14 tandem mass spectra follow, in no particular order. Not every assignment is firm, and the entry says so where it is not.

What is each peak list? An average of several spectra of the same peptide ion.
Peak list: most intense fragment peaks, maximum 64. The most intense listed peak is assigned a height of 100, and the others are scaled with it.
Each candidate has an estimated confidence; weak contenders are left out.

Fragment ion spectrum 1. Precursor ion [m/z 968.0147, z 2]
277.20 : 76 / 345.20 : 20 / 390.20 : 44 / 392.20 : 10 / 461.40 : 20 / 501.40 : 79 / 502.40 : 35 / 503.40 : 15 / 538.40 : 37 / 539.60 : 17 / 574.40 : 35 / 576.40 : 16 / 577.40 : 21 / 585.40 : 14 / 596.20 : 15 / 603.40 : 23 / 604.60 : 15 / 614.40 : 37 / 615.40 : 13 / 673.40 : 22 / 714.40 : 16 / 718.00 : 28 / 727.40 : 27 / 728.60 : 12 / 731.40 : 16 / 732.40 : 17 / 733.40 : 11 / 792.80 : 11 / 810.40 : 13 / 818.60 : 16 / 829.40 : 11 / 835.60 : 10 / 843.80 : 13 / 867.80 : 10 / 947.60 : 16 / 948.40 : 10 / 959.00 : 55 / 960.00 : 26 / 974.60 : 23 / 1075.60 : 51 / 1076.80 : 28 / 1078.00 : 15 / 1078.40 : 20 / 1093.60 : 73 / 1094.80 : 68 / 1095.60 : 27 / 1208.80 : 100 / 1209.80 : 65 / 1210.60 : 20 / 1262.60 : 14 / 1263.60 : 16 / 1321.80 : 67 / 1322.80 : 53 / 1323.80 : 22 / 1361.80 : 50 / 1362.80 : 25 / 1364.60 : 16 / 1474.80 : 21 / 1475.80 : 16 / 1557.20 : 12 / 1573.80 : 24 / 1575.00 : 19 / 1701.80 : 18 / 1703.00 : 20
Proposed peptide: Q[Gln->pyro-Glu]IFEILDEPGHVLVQSK (confidence 99%)
Monoisotopic mass: 1934.0149 Da
Bonds covered: 11 of 16
Labelled peaks: 345.20 -> y3-NH3; 461.40 -> y4; 501.40 -> b4; 502.40 -> b4 isotope; 574.40 -> y5; 596.20 -> b5-H2O or y11-H2O++; 614.40 -> b5; 615.40 -> b5 isotope; 673.40 -> y6; 718.00 -> y13++; 727.40 -> b6; 728.60 -> b6 isotope; 810.40 -> y7; 867.80 -> y8; 947.60 -> y9-NH3; 948.40 -> y9-NH3 isotope; 959.00 -> prec-H2O++; 1093.60 -> y10; 1208.80 -> y11; 1209.80 -> y11 isotope; 1262.60 -> b11; 1321.80 -> y12; 1322.80 -> y12 isotope; 1361.80 -> b12; 1362.80 -> b12 isotope; 1474.80 -> b13; 1475.80 -> b13 isotope; 1573.80 -> b14; 1575.00 -> b14 isotope; 1701.80 -> b15; 1703.00 -> b15 isotope

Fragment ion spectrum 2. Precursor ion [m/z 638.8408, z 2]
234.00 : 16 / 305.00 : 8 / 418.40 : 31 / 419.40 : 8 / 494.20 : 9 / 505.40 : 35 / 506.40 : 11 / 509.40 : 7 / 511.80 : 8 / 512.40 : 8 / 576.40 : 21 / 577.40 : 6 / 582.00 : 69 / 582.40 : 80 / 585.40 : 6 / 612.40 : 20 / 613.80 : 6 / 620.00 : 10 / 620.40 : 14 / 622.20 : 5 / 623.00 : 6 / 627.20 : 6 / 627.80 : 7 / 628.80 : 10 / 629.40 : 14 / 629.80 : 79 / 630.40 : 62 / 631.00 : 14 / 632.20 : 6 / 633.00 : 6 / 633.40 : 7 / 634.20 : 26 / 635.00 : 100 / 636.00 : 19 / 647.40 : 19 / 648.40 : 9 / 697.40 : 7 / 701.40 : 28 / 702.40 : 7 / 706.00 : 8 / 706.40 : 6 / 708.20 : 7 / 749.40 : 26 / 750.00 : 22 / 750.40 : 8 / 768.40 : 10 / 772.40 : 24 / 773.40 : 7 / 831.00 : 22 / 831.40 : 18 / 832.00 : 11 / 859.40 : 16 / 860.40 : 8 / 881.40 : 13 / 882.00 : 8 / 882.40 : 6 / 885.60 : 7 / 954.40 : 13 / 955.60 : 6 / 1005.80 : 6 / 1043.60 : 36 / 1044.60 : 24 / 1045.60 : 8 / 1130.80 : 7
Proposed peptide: [Acetyl]-ASAASSLAASIASK (confidence 99%)
Monoisotopic mass: 1275.6670 Da
Bonds covered: 6 of 13
Labelled peaks: 418.40 -> y4; 419.40 -> y4 isotope; 505.40 -> y5; 506.40 -> y5 isotope; 576.40 -> y6; 577.40 -> y6 isotope; 582.40 -> y13++; 612.40 -> b7-H2O; 629.40 -> y7-H2O; 629.80 -> prec-H2O++; 647.40 -> y7; 648.40 -> y7 isotope; 701.40 -> b8; 702.40 -> b8 isotope; 772.40 -> b9; 773.40 -> b9 isotope; 859.40 -> b10; 860.40 -> b10 isotope; 1043.60 -> b12; 1044.60 -> b12 isotope

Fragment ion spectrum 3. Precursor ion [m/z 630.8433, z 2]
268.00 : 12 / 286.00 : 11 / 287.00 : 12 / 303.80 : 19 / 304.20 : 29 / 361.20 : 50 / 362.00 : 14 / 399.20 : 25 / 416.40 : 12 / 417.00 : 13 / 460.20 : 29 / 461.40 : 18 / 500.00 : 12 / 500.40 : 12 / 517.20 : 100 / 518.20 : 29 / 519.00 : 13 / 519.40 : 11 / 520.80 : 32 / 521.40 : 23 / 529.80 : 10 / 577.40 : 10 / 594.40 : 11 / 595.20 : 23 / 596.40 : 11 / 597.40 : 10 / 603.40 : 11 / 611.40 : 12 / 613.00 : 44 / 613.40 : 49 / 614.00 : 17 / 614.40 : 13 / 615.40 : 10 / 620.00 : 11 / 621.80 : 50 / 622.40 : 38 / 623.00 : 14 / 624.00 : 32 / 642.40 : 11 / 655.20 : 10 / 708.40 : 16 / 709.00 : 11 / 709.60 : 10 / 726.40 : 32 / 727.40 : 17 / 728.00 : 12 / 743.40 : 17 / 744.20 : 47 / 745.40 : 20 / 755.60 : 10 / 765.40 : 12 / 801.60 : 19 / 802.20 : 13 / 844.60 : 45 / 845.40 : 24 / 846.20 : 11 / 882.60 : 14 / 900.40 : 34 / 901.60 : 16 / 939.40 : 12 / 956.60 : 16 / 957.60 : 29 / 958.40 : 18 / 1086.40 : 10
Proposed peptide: DSTITLIGVGER (confidence 99%)
Monoisotopic mass: 1259.6721 Da
Bonds covered: 7 of 11
Labelled peaks: 286.00 -> b3-H2O; 304.20 -> y2 or b3; 361.20 -> y3; 399.20 -> b4-H2O; 417.00 -> b4; 460.20 -> y4; 517.20 -> y5; 529.80 -> y10++; 613.40 -> b6-H2O or y6-NH3; 621.80 -> prec-H2O++; 726.40 -> b7-H2O or y7-NH3; 743.40 -> y7; 801.60 -> b8; 844.60 -> y8; 845.40 -> y8 isotope; 900.40 -> b9; 901.60 -> b9 isotope; 957.60 -> y9 or b10; 1086.40 -> b11

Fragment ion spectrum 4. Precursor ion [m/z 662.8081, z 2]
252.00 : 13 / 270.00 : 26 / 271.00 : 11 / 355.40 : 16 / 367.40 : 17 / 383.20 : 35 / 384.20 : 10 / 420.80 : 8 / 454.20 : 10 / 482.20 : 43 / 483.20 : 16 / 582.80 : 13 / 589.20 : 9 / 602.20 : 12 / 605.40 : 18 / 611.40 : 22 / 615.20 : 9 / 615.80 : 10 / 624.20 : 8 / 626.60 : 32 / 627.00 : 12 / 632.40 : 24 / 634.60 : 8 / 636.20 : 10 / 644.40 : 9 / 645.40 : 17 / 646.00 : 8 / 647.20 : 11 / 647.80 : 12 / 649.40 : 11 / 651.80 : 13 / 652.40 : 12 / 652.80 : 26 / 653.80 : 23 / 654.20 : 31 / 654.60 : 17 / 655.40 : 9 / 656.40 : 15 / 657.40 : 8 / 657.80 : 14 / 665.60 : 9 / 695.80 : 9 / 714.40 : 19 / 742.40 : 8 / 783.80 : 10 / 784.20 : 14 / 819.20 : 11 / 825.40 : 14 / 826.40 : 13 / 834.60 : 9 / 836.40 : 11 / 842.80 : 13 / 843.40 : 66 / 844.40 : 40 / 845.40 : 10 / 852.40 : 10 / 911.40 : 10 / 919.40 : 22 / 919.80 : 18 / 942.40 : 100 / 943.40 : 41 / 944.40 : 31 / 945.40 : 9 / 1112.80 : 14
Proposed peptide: DPGLVEMTDYGK (confidence 99%)
Monoisotopic mass: 1323.6017 Da
Bonds covered: 7 of 11
Labelled peaks: 252.00 -> b3-H2O; 270.00 -> b3; 367.40 -> y3; 383.20 -> b4; 384.20 -> b4 isotope; 454.20 -> a5; 482.20 -> y4 or b5; 605.40 -> y11++; 611.40 -> b6; 654.20 -> prec-H2O++; 714.40 -> y6; 742.40 -> b7; 825.40 -> b8-H2O or y7-H2O; 843.40 -> y7; 844.40 -> y7 isotope; 942.40 -> y8; 943.40 -> y8 isotope

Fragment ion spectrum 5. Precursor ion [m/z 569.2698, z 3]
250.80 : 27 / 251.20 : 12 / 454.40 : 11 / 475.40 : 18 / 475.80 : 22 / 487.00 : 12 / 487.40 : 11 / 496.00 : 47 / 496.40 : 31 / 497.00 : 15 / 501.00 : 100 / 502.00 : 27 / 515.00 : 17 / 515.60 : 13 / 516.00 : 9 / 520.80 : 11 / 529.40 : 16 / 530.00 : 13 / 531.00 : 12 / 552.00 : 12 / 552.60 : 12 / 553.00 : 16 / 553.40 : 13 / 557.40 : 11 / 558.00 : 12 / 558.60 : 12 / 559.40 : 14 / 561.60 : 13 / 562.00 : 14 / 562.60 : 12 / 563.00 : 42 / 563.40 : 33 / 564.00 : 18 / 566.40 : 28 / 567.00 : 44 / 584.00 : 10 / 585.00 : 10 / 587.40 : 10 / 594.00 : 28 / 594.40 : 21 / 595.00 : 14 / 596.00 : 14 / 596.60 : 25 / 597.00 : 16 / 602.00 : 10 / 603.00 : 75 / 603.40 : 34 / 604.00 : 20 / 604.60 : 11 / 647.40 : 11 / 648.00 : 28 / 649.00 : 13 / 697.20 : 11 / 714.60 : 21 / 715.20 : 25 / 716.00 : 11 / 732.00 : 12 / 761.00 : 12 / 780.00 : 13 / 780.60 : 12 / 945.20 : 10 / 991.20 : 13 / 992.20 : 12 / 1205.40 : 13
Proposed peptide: LESGQSIDDLM[Oxidation]PEQK (confidence 99%)
Monoisotopic mass: 1704.7876 Da
Bonds covered: 7 of 14
Labelled peaks: 487.00 -> a5 or y8-H2O++; 496.00 -> y8++; 501.00 -> y4; 502.00 -> y4 isotope; 515.00 -> b5; 553.00 -> y9++; 563.00 -> prec-H2O+++; 584.00 -> b6-H2O; 596.00 -> y10++; 602.00 -> b6; 603.00 -> b11++; 648.00 -> y5; 649.00 -> y5 isotope; 715.20 -> b7; 732.00 -> y13++; 761.00 -> y6; 945.20 -> b9; 991.20 -> y8; 1205.40 -> b11

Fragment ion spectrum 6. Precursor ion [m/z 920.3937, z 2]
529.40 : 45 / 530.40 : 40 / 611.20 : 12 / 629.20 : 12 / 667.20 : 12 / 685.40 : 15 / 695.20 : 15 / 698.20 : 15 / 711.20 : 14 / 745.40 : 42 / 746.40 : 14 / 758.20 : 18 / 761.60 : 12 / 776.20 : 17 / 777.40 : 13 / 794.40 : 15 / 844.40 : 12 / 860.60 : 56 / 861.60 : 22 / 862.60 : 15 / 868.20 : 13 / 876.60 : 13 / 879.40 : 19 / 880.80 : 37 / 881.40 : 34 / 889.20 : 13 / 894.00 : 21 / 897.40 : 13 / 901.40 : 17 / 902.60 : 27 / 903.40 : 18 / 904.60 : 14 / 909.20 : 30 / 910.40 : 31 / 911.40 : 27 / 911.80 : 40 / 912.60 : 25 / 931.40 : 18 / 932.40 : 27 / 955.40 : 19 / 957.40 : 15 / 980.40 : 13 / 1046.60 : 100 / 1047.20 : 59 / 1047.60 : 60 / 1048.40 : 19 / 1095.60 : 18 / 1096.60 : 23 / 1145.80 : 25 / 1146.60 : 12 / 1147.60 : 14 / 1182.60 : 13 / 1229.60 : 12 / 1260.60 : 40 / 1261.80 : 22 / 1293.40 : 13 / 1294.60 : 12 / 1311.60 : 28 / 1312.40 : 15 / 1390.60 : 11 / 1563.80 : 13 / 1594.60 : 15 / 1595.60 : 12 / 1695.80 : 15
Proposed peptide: M[Oxidation]ESSEDVDADSEPSVVK (confidence 99%)
Monoisotopic mass: 1838.7728 Da
Bonds covered: 10 of 16
Labelled peaks: 529.40 -> y5; 667.20 -> a6; 695.20 -> b6; 745.40 -> y7; 746.40 -> y7 isotope; 794.40 -> b7; 860.60 -> y8; 861.60 -> y8 isotope; 909.20 -> b8; 911.80 -> prec-H2O++; 931.40 -> y9; 980.40 -> b9; 1046.60 -> y10; 1095.60 -> b10; 1145.80 -> y11; 1182.60 -> b11; 1260.60 -> y12; 1293.40 -> b12-H2O; 1294.60 -> b12-H2O isotope; 1311.60 -> b12; 1312.40 -> b12 isotope; 1390.60 -> b13-H2O; 1563.80 -> y15; 1594.60 -> b15; 1595.60 -> b15 isotope

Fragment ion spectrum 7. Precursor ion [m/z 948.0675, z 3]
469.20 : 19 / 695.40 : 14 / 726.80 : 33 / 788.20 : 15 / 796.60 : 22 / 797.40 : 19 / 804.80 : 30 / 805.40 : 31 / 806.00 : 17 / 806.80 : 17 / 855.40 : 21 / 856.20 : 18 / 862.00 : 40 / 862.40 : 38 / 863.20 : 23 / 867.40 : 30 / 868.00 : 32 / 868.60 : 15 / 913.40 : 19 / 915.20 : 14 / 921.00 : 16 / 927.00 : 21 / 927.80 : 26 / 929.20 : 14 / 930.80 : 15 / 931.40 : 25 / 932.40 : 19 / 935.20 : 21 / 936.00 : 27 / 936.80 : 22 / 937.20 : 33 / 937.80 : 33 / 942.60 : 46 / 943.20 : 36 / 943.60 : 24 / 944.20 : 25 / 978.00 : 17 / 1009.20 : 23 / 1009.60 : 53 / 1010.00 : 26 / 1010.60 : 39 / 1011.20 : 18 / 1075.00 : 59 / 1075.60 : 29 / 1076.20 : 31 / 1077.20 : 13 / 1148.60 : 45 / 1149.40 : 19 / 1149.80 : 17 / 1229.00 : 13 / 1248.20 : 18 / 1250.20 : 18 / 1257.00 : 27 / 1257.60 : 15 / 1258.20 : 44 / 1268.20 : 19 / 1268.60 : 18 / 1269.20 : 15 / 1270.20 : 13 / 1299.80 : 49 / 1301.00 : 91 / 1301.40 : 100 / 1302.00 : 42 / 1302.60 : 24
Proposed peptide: IESGC[Carbamidomethyl]FMMYDRPNYM[Oxidation]GNQYFFR (confidence 98%)
Monoisotopic mass: 2841.1808 Da
Bonds covered: 11 of 21
Labelled peaks: 469.20 -> y3; 726.80 -> y11++; 804.80 -> y12++; 862.40 -> y13++; 913.40 -> y7-H2O; 931.40 -> y7; 932.40 -> y7 isotope; 1009.60 -> y15++; 1075.00 -> y16++; 1148.60 -> y17++; 1229.00 -> y18++; 1257.00 -> y19++; 1301.00 -> y20++

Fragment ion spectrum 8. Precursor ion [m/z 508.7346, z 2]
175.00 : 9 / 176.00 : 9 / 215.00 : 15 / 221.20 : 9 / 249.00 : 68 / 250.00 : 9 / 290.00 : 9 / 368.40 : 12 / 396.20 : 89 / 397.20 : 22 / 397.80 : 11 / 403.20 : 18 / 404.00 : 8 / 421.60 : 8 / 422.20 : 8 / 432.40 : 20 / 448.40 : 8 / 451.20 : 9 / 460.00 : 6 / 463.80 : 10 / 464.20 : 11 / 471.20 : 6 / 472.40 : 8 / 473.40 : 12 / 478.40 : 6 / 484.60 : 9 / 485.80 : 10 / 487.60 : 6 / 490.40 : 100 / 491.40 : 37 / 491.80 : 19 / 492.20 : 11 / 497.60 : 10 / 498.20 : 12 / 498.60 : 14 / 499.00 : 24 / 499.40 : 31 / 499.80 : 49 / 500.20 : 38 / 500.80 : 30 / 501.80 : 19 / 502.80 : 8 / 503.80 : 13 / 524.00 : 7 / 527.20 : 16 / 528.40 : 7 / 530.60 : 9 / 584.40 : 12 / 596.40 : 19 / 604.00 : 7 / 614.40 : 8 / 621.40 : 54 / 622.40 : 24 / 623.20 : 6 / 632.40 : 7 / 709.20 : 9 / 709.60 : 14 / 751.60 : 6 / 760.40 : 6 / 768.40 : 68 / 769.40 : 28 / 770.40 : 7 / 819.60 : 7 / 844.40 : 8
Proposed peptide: Q[Gln->pyro-Glu]HFMSIDR (confidence 99%)
Monoisotopic mass: 1015.4546 Da
Bonds covered: 6 of 7
Labelled peaks: 175.00 -> y1; 221.20 -> a2; 249.00 -> b2; 290.00 -> y2; 396.20 -> b3; 397.20 -> b3 isotope; 403.20 -> y3; 472.40 -> y4-H2O; 490.40 -> y4; 491.40 -> y4 isotope; 499.80 -> prec-H2O++; 527.20 -> b4; 596.40 -> b5-H2O; 614.40 -> b5; 621.40 -> y5; 622.40 -> y5 isotope; 768.40 -> y6; 769.40 -> y6 isotope

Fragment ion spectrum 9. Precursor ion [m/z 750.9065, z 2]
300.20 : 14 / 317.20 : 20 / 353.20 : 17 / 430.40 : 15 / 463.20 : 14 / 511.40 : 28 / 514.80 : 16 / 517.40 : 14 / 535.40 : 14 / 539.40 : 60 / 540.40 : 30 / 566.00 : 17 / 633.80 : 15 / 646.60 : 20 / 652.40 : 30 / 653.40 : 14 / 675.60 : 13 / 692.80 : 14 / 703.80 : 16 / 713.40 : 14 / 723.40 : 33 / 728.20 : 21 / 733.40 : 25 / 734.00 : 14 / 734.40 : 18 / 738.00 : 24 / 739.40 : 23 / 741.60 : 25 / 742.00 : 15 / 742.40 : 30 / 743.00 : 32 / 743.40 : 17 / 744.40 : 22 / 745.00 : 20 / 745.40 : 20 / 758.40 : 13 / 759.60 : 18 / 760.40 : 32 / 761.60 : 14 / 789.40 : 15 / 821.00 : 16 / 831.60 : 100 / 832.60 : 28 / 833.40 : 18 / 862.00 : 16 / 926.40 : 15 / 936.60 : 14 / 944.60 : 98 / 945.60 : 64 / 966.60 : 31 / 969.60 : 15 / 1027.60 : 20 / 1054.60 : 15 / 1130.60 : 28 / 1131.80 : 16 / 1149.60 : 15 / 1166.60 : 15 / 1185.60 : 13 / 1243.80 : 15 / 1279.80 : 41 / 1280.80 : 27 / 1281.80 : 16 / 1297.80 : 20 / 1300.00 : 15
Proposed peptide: EQLWLANESLIGK (confidence 99%)
Monoisotopic mass: 1499.7984 Da
Bonds covered: 9 of 12
Labelled peaks: 300.20 -> y3-NH3; 317.20 -> y3; 353.20 -> b3-H2O; 430.40 -> y4; 517.40 -> y5; 539.40 -> b4-H2O; 566.00 -> y10++; 652.40 -> b5-H2O; 713.40 -> a6; 723.40 -> b6-H2O; 742.00 -> prec-H2O++; 760.40 -> y7; 761.60 -> y7 isotope; 831.60 -> y8; 832.60 -> y8 isotope; 944.60 -> y9; 945.60 -> y9 isotope; 1054.60 -> b9-NH3; 1130.60 -> y10; 1166.60 -> b10-H2O; 1243.80 -> y11; 1297.80 -> b11

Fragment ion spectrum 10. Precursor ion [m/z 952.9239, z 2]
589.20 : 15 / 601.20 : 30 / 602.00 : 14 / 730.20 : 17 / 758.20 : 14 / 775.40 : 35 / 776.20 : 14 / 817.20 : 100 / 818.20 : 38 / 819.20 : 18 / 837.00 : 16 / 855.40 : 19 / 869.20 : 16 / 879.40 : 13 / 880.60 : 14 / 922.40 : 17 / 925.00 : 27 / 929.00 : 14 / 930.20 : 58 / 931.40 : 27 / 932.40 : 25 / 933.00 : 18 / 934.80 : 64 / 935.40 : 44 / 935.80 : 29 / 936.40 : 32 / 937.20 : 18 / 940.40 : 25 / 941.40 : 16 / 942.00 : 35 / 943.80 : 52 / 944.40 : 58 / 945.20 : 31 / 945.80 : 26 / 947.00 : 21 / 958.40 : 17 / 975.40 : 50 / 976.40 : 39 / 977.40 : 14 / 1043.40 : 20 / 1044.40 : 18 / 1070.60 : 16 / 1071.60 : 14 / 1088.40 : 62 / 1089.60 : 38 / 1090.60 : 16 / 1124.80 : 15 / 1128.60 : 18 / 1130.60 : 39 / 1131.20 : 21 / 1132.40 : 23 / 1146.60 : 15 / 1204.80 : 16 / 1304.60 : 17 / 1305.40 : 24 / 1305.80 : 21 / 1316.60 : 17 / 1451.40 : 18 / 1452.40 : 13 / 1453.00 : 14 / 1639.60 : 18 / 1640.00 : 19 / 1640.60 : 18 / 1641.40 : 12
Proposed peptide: FPGSSLWSILSEM[Oxidation]STSC[Carbamidomethyl] (confidence 99%)
Monoisotopic mass: 1903.8332 Da
Bonds covered: 8 of 16
Species: Danio rerio
Labelled peaks: 589.20 -> b6; 601.20 -> y5; 730.20 -> y6; 775.40 -> b7; 817.20 -> y7; 818.20 -> y7 isotope; 930.20 -> y8; 943.80 -> prec-H2O++; 975.40 -> b9; 976.40 -> b9 isotope; 1043.40 -> y9; 1070.60 -> b10-H2O; 1088.40 -> b10; 1089.60 -> b10 isotope; 1130.60 -> y10; 1304.60 -> b12; 1316.60 -> y11; 1639.60 -> b15

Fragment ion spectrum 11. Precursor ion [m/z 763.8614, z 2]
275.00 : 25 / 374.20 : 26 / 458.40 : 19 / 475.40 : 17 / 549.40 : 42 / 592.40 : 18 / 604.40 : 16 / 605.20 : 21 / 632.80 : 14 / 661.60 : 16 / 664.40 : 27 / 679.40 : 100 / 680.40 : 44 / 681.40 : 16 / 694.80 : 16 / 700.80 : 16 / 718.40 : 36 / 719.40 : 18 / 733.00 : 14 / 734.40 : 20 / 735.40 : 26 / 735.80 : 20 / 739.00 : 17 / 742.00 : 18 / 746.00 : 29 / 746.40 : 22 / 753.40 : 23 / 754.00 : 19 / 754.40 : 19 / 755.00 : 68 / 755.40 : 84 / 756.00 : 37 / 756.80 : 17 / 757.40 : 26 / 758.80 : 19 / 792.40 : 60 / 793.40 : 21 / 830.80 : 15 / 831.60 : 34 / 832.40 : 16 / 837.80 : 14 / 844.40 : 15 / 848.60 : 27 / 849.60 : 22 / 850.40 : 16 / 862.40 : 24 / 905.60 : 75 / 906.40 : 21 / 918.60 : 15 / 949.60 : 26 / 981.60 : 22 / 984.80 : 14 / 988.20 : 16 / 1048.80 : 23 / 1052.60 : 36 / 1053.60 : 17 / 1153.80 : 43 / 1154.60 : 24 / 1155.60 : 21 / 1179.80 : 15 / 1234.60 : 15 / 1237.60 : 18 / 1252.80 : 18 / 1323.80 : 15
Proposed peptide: C[Carbamidomethyl]NVTFLLSEDGSGK (confidence 99%)
Monoisotopic mass: 1525.7083 Da
Bonds covered: 8 of 13
Labelled peaks: 275.00 -> b2; 374.20 -> b3; 475.40 -> b4; 592.40 -> y6; 604.40 -> b5-H2O; 679.40 -> y7; 680.40 -> y7 isotope; 718.40 -> b6-NH3; 719.40 -> b6-NH3 isotope; 735.40 -> b6; 755.00 -> prec-H2O++; 792.40 -> y8; 793.40 -> y8 isotope; 848.60 -> b7; 905.60 -> y9; 906.40 -> y9 isotope; 918.60 -> b8-NH3; 1052.60 -> y10; 1053.60 -> y10 isotope; 1153.80 -> y11; 1252.80 -> y12; 1323.80 -> b12

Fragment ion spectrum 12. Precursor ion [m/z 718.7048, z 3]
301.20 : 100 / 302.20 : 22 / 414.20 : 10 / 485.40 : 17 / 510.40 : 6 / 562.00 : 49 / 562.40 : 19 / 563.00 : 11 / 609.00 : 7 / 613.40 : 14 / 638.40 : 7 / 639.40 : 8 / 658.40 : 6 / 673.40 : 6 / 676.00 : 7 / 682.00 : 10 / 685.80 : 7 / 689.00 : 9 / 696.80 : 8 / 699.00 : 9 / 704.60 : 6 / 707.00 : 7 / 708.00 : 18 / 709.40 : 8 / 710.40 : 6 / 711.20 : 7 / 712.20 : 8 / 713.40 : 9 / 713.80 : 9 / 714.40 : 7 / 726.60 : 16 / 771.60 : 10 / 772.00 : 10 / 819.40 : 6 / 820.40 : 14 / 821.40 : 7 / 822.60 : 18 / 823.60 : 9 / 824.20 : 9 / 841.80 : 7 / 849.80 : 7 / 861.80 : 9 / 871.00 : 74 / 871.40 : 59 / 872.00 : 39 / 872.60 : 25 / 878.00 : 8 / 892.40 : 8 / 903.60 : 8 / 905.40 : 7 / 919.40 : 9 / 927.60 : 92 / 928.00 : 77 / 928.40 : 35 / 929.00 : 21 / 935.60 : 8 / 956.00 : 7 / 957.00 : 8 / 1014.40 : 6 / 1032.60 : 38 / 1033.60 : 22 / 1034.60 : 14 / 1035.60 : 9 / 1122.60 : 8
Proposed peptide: LVM[Oxidation]VEEDAEPDALIQALGPK (confidence 90%)
Monoisotopic mass: 2153.0926 Da
Bonds covered: 9 of 19
Labelled peaks: 301.20 -> y3; 414.20 -> y4; 485.40 -> y5; 562.00 -> y11++; 613.40 -> y6; 658.40 -> b12++; 709.40 -> y7-NH3; 726.60 -> y7; 771.60 -> b14++; 822.60 -> y8-NH3; 823.60 -> y8-NH3 isotope; 871.00 -> b16++; 903.60 -> b8; 927.60 -> b17++; 956.00 -> b18++; 1014.40 -> b9-H2O; 1032.60 -> b9; 1033.60 -> b9 isotope; 1122.60 -> y11

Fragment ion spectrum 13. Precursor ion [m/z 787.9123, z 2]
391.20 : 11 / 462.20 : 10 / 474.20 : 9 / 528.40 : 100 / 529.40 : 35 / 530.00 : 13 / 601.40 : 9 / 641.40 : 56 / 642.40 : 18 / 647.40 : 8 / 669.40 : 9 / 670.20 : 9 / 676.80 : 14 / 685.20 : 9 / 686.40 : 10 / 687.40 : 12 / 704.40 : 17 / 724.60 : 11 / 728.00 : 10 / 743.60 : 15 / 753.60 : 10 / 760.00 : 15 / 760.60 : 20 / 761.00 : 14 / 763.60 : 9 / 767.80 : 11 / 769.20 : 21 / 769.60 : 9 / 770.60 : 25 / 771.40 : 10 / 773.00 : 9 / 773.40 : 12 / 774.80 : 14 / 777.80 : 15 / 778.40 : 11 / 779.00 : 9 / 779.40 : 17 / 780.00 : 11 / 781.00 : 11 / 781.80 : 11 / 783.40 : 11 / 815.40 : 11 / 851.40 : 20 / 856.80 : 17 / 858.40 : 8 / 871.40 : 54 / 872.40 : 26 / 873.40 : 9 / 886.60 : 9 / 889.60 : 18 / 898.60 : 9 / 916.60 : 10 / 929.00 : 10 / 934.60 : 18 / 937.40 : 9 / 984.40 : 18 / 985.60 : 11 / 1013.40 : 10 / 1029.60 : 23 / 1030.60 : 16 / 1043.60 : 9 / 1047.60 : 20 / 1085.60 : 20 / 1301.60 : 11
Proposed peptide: FQDVTITELPAGQR (confidence 99%)
Monoisotopic mass: 1573.8100 Da
Bonds covered: 7 of 13
Labelled peaks: 391.20 -> b3; 462.20 -> a4; 528.40 -> y5; 529.40 -> y5 isotope; 641.40 -> y6; 642.40 -> y6 isotope; 686.40 -> b6-H2O; 687.40 -> b6-NH3; 704.40 -> b6; 770.60 -> y7; 771.40 -> y7 isotope; 871.40 -> y8; 872.40 -> y8 isotope; 934.60 -> b8; 984.40 -> y9; 985.60 -> y9 isotope; 1029.60 -> b9-H2O; 1030.60 -> b9-H2O isotope; 1047.60 -> b9; 1085.60 -> y10

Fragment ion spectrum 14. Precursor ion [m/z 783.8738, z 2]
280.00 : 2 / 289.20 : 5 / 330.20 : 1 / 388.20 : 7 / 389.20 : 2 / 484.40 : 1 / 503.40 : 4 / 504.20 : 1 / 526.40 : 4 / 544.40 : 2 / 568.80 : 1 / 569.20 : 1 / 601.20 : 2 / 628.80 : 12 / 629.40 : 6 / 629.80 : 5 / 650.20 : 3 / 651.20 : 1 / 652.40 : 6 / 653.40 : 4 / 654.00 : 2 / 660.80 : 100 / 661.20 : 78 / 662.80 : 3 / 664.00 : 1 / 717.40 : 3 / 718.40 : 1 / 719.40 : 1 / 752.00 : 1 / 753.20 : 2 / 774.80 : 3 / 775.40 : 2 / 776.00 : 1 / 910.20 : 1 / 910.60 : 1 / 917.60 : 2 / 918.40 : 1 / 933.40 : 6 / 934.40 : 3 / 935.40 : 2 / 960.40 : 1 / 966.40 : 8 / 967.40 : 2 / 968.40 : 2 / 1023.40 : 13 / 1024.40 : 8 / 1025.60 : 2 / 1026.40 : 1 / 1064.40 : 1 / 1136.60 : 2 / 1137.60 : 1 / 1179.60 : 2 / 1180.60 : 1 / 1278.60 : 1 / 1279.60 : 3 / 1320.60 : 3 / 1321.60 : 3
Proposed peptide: FVPSLGGQMM[Oxidation]DVGGR (confidence 70%) or FVPSLGGQM[Oxidation]MDVGGR (confidence 25%)
The fragments leave the site open.
Labelled peaks, assuming the first: 289.20 -> y3; 388.20 -> y4; 389.20 -> y4 isotope; 526.40 -> b5-H2O; 544.40 -> b5; 650.20 -> y6; 651.20 -> y6 isotope; 660.80 -> y13++; 774.80 -> prec-H2O++; 966.40 -> y9; 967.40 -> y9 isotope; 1023.40 -> y10; 1024.40 -> y10 isotope; 1136.60 -> y11; 1137.60 -> y11 isotope; 1179.60 -> b11; 1180.60 -> b11 isotope; 1278.60 -> b12; 1320.60 -> y13

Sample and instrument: Biological source: Danio rerio. Spectra were acquired by CID fragmentation. Fragment m/z values are accurate only to about 0.5.